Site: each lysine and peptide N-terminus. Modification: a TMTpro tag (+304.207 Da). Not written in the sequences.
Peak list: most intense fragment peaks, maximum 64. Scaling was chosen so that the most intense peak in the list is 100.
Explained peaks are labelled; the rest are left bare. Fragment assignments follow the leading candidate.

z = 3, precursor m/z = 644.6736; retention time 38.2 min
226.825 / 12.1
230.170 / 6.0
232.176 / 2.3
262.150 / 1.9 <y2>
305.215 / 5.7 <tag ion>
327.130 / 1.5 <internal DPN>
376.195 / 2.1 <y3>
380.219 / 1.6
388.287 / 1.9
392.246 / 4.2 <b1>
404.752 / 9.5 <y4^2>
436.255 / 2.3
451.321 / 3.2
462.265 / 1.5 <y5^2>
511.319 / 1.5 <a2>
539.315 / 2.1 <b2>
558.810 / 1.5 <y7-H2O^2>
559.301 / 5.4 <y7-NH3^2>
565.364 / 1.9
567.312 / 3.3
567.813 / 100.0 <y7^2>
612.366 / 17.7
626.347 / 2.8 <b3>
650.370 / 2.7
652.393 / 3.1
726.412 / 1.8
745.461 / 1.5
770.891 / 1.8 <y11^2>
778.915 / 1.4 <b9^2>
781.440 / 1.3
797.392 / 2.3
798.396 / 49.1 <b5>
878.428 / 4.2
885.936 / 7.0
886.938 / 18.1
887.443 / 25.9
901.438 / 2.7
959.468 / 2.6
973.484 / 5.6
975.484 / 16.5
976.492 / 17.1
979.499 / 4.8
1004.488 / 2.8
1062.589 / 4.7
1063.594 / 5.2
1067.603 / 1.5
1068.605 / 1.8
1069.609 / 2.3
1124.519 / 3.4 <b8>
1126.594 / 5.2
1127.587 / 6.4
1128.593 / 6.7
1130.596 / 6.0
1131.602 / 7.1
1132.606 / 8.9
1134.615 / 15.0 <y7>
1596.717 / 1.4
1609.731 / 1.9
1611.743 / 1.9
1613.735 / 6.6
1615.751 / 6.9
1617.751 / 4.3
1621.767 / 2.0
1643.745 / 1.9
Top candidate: SFSGDPNDKNSR
Probability: 99%
Modifications: only the fixed ones; Precursor mass error: -0.2 ppm; Explained intensity: 45%; Bonds covered: 8 of 11; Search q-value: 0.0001; From protein: Serine protease/subtilase (Bd1283, Q6MNH2); Order not shown by the fragments: G4-D5, P6-N7, S11-R12

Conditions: Sample organism: Bdellovibrio bacteriovorus HD100. The peptides result from digestion with trypsin. Spectrometer: Orbitrap Fusion Lumos.